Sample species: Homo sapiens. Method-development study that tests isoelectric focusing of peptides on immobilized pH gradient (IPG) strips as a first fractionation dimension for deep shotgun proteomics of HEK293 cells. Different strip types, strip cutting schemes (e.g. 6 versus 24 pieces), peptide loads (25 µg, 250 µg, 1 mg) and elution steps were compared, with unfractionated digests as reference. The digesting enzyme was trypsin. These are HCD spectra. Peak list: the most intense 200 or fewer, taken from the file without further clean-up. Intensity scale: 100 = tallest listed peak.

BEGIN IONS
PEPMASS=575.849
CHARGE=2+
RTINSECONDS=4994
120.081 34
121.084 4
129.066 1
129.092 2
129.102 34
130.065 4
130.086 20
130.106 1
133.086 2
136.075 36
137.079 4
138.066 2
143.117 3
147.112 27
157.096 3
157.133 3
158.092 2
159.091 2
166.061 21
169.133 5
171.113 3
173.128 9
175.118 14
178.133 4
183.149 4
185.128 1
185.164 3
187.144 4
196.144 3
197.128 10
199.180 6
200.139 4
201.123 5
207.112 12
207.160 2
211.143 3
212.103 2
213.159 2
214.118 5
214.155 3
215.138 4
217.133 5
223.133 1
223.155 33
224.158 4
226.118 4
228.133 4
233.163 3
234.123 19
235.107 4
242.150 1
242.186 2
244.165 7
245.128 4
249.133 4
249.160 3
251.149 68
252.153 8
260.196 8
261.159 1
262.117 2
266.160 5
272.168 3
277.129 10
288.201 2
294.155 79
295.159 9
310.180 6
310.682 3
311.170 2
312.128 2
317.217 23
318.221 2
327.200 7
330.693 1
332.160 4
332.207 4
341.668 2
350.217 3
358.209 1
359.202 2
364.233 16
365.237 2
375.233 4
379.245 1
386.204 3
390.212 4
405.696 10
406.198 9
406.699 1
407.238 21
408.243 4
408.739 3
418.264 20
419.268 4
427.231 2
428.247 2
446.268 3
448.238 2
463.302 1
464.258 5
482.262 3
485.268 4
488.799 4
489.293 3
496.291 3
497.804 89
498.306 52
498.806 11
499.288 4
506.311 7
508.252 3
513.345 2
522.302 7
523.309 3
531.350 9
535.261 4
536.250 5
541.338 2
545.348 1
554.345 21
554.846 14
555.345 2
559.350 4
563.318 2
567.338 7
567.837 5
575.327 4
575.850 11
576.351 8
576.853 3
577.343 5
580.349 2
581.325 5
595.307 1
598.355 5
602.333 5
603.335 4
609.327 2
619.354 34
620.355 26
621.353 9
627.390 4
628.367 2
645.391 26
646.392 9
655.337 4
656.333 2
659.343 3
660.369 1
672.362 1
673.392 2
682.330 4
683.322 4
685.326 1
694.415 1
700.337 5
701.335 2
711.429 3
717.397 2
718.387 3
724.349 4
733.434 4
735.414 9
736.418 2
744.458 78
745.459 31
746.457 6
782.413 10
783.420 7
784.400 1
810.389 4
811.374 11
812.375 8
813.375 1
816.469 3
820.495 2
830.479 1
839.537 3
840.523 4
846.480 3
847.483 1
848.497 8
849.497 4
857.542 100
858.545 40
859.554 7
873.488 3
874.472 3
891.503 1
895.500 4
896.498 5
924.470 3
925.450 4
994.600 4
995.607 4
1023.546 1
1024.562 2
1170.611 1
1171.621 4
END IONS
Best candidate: [Carbamyl]-IHLVNLTGLK
How sure: 99%
Molecular formula: C52H91N15O14 | Monoisotopic mass: 1149.6870 Da | Matched intensity: 60% | Protein match: DNA-directed RNA polymerase, mitochondrial (POLRMT, O00411) | Protein positions: 843-852 | Species: Homo sapiens | Neutral mass: 1149.683 Da | Order taken from the database: none
Peaks accounted for: y1 147.112, y2 260.196, y3 317.217, y4 418.264, y5 531.350, y6 645.391, y7 744.458, y8 857.542, y9 994.600, y9++ 497.804, b1 157.096, b2 294.155, b3 407.238, b4 506.311, b6 733.434, b8 891.503, y1-NH3 130.086, y2-H2O 242.186, y6-NH3 628.367, y8-H2O 839.537, y8-NH3 840.523, y9-H2O++ 488.799, y9-NH3++ 489.293, b5-H2O 602.333, b7-H2O 816.469, b7-H2O++ 408.739, b8-H2O 873.488, b8-NH3 874.472, a1 129.102, a2 266.160, a3 379.245, precursor-NH3++ 567.338, precursor++ 575.850, int(GL-CO) 143.117, int(GL) 171.113, int(LV-CO) 185.164, int(LT-CO) 187.144, int(LT-H2O) 197.128, int(NL-CO) 200.139, int(LV) 213.159, int(VN) 214.118, int(LT) 215.138, int(HL-CO) 223.155, int(NL) 228.133, int(HL) 251.149, int(LVN) 327.200, int(HLV) 350.217, int(NLTG) 386.204, int(VNLT) 428.247, int(HLVN) 464.258, a1 isotope 130.106, int(HL-CO) isotope 224.158, int(HL) isotope 252.153, b2 isotope 295.159, y3 isotope 318.221, b3 isotope 408.243, y4 isotope 419.268, y9++ isotope 498.306, y9++ 2nd isotope 498.806, precursor-NH3++ isotope 567.837, precursor++ isotope 576.351, precursor++ 2nd isotope 576.853, y6 isotope 646.392, y7 isotope 745.459, y7 2nd isotope 746.457, y8 isotope 858.545, y8 2nd isotope 859.554, y9 isotope 995.607